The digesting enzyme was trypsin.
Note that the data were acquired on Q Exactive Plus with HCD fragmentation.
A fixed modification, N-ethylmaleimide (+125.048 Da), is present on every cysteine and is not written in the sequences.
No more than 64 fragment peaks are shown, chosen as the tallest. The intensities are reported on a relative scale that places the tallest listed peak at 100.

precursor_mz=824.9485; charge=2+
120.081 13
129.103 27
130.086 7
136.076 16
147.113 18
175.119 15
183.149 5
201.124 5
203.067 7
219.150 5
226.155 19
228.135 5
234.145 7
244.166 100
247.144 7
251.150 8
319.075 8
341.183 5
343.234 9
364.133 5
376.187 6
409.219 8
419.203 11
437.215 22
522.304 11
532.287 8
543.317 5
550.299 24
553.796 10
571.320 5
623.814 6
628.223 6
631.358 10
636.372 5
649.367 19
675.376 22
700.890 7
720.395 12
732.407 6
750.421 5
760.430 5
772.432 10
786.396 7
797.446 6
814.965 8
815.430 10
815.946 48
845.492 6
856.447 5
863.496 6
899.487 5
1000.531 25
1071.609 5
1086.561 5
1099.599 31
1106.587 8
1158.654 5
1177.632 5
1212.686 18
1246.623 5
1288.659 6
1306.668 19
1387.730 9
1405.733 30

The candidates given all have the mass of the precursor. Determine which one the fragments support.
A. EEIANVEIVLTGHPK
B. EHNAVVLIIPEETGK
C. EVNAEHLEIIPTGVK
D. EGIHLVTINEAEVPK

EGIHLVTINEAEVPK, labeled D.

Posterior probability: 99%
Peak assignments:
  129.103 y(1)-H2O
  130.086 y(1)-NH3
  147.113 y(1)
  201.124 int(VT)
  226.155 y(2)-H2O
  228.135 int(IN)
  244.166 y(2)
  251.150 int(IH)
  343.234 y(3)
  409.219 a(4)
  419.203 b(4)-H2O
  437.215 b(4)
  522.304 a(5)
  532.287 b(5)-H2O
  543.317 y(5)
  550.299 b(5)
  553.796 b(10)²⁺
  631.358 b(6)-H2O
  649.367 b(6)
  675.376 y(12)²⁺
  732.407 b(7)-H2O
  750.421 b(7)
  760.430 y(14)²⁺
  786.396 y(7)
  815.946 precursor-H2O²⁺
  845.492 b(8)-H2O
  863.496 b(8)
  899.487 y(8)
  1000.531 y(9)
  1099.599 y(10)
  1106.587 b(10)
  1177.632 b(11)
  1212.686 y(11)
  1288.659 b(12)-H2O
  1306.668 b(12)
  1387.730 b(13)-H2O
  1405.733 b(13)